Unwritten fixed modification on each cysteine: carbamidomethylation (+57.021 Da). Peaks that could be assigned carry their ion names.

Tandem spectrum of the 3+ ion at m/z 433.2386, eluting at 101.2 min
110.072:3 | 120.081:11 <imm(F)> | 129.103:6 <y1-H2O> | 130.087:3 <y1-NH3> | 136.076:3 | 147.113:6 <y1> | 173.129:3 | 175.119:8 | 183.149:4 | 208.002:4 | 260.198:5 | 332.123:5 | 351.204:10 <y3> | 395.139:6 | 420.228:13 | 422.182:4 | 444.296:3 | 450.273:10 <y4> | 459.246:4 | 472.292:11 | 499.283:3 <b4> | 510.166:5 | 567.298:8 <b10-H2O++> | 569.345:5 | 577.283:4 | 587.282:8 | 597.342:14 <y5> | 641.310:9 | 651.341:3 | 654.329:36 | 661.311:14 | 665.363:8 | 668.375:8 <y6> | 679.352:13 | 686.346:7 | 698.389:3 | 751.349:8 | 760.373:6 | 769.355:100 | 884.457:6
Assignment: LKEQMAFVGFK - 0.99
Mods: none; Formula: C61H96N14O15S; Calculated monoisotopic mass: 1296.6900 Da; Explained intensity: 21%; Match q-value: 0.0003; Protein match: Cell migration-inducing and hyaluronan-binding protein (CEMIP, Q8WUJ3); Protein positions: 1318-1328; Protein's organism: Homo sapiens; Neutral mass: 1296.694 Da

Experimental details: The study's record names Homo sapiens and Toxoplasma gondii RH. Sample conditions: strain: RH AP2XII-1 mAID / AP2XI-2 mAID; material: infected human foreskin fibroblast cells; genotype: AP2XII-1 and AP2XI-2 conditional double knockdown (auxin-inducible degron); treatment: indole-3-acetic acid (AP2 depletion); time: 48 h; medium: DMEM with 10% fetal bovine serum. Peptides were produced with trypsin as the protease. MS used: Q Exactive HF.